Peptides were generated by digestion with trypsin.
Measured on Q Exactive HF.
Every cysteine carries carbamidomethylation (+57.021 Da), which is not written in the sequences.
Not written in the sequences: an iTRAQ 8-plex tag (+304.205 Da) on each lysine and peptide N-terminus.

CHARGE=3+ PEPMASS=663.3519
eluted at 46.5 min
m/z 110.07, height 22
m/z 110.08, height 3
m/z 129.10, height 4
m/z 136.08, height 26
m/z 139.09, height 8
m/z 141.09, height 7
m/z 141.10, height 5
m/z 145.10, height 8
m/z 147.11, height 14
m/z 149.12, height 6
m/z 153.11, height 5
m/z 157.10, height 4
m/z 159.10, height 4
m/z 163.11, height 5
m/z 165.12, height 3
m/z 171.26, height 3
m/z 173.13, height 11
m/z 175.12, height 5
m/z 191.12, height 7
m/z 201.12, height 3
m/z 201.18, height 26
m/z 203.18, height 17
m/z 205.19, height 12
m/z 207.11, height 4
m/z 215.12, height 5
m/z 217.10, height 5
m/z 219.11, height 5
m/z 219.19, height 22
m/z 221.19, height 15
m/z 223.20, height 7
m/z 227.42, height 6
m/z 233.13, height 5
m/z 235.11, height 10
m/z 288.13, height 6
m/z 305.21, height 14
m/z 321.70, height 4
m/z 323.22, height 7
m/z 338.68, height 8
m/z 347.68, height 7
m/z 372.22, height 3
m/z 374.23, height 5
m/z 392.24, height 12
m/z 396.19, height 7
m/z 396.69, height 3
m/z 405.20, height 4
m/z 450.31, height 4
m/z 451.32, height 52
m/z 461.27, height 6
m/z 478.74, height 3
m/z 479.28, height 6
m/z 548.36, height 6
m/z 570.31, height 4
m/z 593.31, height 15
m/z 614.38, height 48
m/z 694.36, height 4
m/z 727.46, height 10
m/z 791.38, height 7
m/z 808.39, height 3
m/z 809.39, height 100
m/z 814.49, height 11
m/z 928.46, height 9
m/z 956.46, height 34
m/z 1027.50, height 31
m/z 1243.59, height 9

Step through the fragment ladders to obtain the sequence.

The neutral mass is 1987.034 Da for the 3+ precursor at m/z 663.3519.

y ladder from the C-terminus, baseline water + proton = 19.018:
y1 451.32: +432.30 = K(+304.21)
y2 614.38: +163.06 = Y
y3 727.46: +113.08 = L/I
y4 814.49: +87.03 = S
Last y ion to whole peptide (MH+): 1173.55 = an unread stretch

b series, N-terminal residue first, counted from a proton (1.007):
b1 392.24: +391.23 = S with the terminal +304.21
b2 479.28: +87.04 = S
b3 593.31: +114.03 = N
b4 694.36: +101.05 = T
b5 809.39: +115.03 = D
b6 956.46: +147.07 = F
b7 1027.50: +71.04 = A

From b 1027.50, y 814.49 and the neutral mass: 147.06 = F

So the match is SSNTDFAFSLYK, and its mass works out to 1987.051 Da. The masses do not tell L from I, so that choice is not read from the ladders.

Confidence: 0.99
Annotated peaks: Imm-Y = 136.08, internal SL-CO = 173.13, internal SL = 201.12, internal FS = 235.11, tag ion = 305.21, b1 = 392.24, y1 = 451.32, b2-H2O = 461.27, b2 = 479.28, b3 = 593.31, y2 = 614.38, b4 = 694.36, y3 = 727.46, b5-H2O = 791.38, b5 = 809.39, y4 = 814.49, b6 = 956.46, b7 = 1027.50, b9-H2O = 1243.59